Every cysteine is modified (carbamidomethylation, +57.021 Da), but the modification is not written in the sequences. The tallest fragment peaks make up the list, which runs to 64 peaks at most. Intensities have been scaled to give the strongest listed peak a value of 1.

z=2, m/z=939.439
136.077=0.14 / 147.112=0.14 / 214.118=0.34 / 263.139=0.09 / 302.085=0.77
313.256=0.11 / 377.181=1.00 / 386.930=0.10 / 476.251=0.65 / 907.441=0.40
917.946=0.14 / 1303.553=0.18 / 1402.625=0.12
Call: [Carbamyl]-GIYVVTADHGNAEDM[Oxidation]VK (40%)
Precursor neutral mass: 1876.863 Da
Peak identities: imm(Y) 136.077, y1+ 147.112, b2+ 214.118, YV internal 263.139, b3+ 377.181, b4+ 476.251, p-CH4SO++ 907.441, y12+ 1303.553, y13+ 1402.625

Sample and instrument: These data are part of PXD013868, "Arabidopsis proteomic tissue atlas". Taxonomy: Arabidopsis thaliana. Sample conditions: strain: Columbia-0; genotype: wild type. Protease used: trypsin. Acquisition: HCD on Q Exactive HF.